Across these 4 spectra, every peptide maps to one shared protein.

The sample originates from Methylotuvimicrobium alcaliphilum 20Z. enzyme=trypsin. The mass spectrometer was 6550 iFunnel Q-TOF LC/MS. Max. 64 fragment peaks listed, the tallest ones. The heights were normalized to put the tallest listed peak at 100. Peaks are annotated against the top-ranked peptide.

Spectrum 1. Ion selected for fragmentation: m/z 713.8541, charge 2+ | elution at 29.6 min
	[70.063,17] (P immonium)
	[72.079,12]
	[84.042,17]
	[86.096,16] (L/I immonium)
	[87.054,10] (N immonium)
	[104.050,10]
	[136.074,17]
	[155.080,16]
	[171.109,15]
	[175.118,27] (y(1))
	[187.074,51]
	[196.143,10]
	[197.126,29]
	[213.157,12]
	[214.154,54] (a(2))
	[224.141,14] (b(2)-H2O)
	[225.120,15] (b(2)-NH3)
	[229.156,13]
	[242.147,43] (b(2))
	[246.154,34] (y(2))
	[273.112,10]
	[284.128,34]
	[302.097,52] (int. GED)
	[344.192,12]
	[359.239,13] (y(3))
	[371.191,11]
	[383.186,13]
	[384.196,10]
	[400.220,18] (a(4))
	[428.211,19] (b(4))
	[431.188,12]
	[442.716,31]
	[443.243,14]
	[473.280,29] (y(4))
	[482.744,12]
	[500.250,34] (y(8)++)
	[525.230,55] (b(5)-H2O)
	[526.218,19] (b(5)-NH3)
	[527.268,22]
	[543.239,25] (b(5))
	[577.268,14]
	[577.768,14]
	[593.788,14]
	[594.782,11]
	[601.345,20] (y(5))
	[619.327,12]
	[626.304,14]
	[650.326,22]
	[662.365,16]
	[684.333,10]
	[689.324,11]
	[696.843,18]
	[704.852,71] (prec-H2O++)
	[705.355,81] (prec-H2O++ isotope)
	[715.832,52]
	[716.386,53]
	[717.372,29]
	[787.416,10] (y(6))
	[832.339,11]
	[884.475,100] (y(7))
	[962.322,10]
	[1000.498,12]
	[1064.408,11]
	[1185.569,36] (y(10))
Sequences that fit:
1. QLGEDPWQNIAR, 99%

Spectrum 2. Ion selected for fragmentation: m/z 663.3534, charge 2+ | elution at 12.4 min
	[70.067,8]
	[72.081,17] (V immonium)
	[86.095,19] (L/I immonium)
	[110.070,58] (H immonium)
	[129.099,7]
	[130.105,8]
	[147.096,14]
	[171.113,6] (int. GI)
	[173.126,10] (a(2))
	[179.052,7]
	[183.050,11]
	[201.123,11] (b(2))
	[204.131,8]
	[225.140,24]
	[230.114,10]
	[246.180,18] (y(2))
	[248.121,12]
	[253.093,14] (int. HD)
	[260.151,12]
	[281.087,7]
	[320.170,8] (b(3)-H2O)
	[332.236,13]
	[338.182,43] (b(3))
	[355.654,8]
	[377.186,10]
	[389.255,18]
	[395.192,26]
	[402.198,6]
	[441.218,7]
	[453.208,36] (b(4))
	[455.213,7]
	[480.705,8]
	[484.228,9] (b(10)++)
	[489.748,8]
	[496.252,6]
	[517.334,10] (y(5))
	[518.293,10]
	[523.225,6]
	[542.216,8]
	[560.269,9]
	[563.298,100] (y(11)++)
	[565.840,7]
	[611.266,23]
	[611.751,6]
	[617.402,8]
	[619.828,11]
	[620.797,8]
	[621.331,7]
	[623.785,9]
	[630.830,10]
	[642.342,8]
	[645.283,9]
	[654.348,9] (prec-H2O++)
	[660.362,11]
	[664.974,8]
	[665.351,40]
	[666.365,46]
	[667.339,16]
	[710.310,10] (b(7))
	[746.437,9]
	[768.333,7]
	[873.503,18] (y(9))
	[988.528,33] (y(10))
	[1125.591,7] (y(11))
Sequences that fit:
1. SLHDGAEVTGIVK, 99%

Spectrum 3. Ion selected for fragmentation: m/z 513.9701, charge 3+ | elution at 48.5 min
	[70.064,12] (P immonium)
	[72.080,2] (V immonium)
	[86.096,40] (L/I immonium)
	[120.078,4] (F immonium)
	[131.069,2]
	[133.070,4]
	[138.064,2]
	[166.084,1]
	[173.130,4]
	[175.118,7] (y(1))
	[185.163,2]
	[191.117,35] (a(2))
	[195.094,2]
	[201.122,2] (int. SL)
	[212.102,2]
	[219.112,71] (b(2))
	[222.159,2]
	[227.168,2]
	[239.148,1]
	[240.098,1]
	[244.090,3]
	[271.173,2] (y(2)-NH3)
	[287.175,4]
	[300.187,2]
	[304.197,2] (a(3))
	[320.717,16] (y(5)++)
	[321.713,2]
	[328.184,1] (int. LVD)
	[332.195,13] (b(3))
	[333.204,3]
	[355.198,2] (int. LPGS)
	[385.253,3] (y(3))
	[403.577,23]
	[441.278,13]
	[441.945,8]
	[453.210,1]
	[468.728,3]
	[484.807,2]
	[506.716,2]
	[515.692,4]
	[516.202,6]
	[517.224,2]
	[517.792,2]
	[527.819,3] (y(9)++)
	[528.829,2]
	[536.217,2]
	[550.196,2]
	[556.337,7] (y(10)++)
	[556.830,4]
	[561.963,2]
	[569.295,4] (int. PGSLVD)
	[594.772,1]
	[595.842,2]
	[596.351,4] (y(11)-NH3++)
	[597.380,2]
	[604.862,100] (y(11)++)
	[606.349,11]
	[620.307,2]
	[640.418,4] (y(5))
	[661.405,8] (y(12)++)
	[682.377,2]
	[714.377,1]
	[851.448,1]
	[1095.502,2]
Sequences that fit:
1. AFLPGSLVDVRPIR, 99%

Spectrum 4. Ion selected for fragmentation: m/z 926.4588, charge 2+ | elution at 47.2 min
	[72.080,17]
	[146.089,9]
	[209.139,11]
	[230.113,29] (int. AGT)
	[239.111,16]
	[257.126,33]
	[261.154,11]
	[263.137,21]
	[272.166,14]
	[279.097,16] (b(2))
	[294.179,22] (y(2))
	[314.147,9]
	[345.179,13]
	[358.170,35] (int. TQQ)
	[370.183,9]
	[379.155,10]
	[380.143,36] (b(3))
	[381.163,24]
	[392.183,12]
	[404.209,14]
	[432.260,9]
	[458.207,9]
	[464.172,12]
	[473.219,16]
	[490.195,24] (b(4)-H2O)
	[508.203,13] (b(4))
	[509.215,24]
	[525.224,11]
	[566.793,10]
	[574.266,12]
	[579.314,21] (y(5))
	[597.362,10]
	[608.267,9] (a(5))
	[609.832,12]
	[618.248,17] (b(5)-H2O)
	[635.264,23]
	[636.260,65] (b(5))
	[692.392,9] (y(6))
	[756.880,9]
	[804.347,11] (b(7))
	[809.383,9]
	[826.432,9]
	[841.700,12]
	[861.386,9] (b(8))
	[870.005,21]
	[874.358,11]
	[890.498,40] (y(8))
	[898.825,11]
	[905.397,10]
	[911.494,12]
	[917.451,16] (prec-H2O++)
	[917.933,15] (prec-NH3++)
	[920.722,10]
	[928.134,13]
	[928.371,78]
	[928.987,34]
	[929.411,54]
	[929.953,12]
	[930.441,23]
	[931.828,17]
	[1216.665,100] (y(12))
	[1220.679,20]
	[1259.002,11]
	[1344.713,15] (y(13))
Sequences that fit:
1. DYTQQPAGTPTLGDIFK, 99%

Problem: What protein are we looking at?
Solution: 30S ribosomal protein S1 (rpsA, G4SWF8).

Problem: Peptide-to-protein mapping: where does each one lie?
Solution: AFLPGSLVDVRPIR (129-142), SLHDGAEVTGIVK (188-200), QLGEDPWQNIAR (261-272), DYTQQPAGTPTLGDIFK (533-549).

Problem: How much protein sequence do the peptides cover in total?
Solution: covered=56; length=553 residues; coverage=10%